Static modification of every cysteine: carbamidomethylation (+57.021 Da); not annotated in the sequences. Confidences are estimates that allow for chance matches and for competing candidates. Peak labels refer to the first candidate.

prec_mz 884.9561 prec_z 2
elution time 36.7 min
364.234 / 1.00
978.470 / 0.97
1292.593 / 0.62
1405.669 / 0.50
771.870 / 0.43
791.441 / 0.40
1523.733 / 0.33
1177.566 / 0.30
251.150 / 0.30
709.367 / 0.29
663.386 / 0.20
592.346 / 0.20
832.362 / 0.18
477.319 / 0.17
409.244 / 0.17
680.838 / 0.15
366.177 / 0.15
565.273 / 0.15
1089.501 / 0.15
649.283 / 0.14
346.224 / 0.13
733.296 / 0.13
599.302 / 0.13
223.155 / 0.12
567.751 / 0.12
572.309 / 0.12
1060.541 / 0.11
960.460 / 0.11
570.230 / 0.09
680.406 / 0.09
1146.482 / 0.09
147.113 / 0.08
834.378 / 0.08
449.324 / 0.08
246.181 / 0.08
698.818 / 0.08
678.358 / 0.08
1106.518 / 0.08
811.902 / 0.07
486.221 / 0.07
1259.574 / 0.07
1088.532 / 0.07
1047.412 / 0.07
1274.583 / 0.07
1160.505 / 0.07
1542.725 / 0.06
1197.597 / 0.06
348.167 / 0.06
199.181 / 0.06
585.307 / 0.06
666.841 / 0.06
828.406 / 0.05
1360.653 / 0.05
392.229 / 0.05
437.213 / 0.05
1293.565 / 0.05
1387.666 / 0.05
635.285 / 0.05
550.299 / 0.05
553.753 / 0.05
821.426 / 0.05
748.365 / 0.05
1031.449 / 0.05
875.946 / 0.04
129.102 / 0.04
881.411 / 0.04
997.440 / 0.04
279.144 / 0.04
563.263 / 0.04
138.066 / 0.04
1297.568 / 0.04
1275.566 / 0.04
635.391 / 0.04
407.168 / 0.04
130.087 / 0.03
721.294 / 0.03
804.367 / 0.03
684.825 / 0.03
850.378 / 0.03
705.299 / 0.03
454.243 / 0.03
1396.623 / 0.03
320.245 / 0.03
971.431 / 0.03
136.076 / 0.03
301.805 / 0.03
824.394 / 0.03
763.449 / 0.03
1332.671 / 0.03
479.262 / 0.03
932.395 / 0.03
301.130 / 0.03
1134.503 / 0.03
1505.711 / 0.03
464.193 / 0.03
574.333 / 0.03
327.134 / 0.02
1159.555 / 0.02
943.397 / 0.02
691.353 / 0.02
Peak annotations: 147.11 y1; 246.18 y2; 409.24 y3; 572.31 y4; 709.37 y5; 824.39 y6; 881.41 y7; 978.47 y8; 1106.52 y9; 1177.57 y10; 1292.59 y11; 1405.67 y12; 1542.73 y13; 771.87 y13++; 828.41 y14++; 364.23 b3; 477.32 b4; 592.35 b5; 663.39 b6; 791.44 b7; 1060.54 b10; 1197.60 b11; 599.30 b11++; 1360.65 b12; 680.84 b12++; 1523.73 b13; 811.90 b14++; 129.10 y1-H2O; 130.09 y1-NH3; 960.46 y8-H2O; 1089.50 y9-NH3; 1159.56 y10-H2O; 1274.58 y11-H2O; 1275.57 y11-NH3; 1387.67 y12-H2O; 346.22 b3-H2O; 574.33 b5-H2O; 1505.71 b13-H2O; 199.18 a2; 449.32 a4; 635.39 a6; 763.45 a7; 1332.67 a12; 875.95 parent-H2O++; 223.16 int. LH-CO; 251.15 int. LH; 301.13 int. HY; 327.13 int. YY; 366.18 int. HLD; 407.17 int. PGDH; 437.21 int. HLDA; 464.19 int. HYY; 479.26 int. LHLD; 563.26 int. HYYV; 570.23 int. PGDHY; 733.30 int. PGDHYY; 136.08 imm(Y)
Call: LLHLDAQPGDHYYVK
Estimated confidence: 0.99
Formula: C82H121N21O23
Monoisotopic mass: 1767.8944 Da
Precursor error: +1.8 ppm
Intensity explained: 78%
Backbone bonds with an ion: 14 of 14
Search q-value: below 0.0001
Protein's organism: Sordaria macrospora
Residues whose order the peaks leave open: none

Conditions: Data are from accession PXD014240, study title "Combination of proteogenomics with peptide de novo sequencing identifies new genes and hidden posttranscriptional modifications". The sample analysed here came from Sordaria macrospora. Cleavage enzyme: trypsin.